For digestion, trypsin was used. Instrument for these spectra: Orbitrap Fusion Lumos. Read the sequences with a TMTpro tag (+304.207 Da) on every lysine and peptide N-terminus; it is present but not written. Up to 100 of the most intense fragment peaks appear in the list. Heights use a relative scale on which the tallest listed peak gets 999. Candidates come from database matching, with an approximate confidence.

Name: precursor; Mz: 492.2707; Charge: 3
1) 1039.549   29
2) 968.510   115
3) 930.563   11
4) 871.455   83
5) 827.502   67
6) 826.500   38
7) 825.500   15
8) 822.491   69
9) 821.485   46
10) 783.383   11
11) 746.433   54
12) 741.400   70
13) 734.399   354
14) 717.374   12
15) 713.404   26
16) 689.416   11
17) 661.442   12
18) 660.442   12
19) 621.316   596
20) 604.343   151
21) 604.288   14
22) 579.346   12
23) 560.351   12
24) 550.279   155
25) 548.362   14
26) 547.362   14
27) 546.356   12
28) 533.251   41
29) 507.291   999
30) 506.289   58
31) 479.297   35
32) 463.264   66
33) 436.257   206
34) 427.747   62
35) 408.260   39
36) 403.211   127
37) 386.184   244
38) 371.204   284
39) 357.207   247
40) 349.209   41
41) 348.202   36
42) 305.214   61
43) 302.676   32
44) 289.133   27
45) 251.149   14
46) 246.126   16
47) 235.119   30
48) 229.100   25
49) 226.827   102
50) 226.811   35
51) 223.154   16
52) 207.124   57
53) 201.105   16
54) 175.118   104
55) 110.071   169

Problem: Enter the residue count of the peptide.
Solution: A total of 10 residues.

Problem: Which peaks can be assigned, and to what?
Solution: 175.118 y1 | 403.211 y3 | 550.279 y4 | 621.316 y5 | 734.399 y6 | 871.455 y7 | 968.510 y8 | 1039.549 y9 | 436.257 b1 | 507.291 b2 | 604.343 b3 | 741.400 b4 | 371.204 b4++ | 427.747 b5++ | 463.264 b6++ | 289.133 y2-NH3 | 386.184 y3-NH3 | 533.251 y4-NH3 | 604.288 y5-NH3 | 717.374 y6-NH3 | 408.260 a1 | 479.297 a2 | 713.404 a4 | 201.105 internal PM-CO | 207.124 internal PH-CO | 223.154 internal HI-CO | 229.100 internal PM | 235.119 internal PH | 251.149 internal HI | 348.202 internal PHI | 110.071 immonium H | 305.214 intact tag

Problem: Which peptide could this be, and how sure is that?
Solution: MAPHIAFPMR 0.99

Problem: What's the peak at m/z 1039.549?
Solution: The annotation at m/z 1039.549 is y9, which stands for the last 9 residues (APHIAFPMR), charge 1+.

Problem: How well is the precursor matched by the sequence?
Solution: -0.5 ppm, based on a calculated m/z of 492.2709.

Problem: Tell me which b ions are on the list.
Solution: b1, b2, b3, b4, b5 and b6.